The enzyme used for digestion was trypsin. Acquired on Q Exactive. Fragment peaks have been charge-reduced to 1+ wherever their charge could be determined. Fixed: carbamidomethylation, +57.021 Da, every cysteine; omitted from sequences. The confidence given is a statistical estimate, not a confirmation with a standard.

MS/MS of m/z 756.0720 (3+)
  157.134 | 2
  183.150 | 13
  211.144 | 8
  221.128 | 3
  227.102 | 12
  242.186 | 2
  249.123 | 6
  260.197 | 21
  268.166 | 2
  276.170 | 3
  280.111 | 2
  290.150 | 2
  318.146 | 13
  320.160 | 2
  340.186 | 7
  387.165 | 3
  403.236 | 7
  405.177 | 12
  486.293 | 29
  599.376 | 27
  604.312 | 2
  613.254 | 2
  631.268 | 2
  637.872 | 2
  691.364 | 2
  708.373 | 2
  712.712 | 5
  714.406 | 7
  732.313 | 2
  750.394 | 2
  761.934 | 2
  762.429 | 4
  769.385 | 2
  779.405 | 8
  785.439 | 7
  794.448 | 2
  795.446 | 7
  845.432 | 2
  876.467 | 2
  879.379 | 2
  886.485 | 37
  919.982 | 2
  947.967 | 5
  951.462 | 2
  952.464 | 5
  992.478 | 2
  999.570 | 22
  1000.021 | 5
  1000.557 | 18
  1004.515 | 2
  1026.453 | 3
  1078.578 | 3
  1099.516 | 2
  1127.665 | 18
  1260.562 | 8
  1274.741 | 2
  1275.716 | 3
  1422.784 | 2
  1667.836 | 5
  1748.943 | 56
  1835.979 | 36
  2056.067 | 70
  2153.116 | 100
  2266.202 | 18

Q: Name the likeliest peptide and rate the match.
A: LPGYSPETFFKLTADLPELK
Certainty: 99%
Not ruled out: none found

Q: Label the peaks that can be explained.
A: 183.150 = a2 | 211.144 = b2 | 221.128 = internal-TF-CO | 227.102 = internal-PE | 242.186 = y2-H2O | 249.123 = internal-TF | 260.197 = y2 | 268.166 = b3 | 276.170 = internal-FK | 318.146 = internal-PGY | 340.186 = internal-LPE | 405.177 = internal-PGYS | 486.293 = y4 | 599.376 = y5 | 637.872 = y11(2+) | 714.406 = y6 | 750.394 = p-NH3(3+) | 761.934 = y13(2+) | 785.439 = y7 | 886.485 = y8 | 992.478 = b9 | 999.570 = y9 | 1000.021 = y17(2+) | 1127.665 = y10 | 1274.741 = y11 | 1667.836 = b15 | 1748.943 = y15 | 1835.979 = y16 | 2056.067 = y18 | 2153.116 = y19 | 2266.202 = p

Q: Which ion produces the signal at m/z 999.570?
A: m/z 999.570, ion y9, the last 9 residues (LTADLPELK), charge 1+.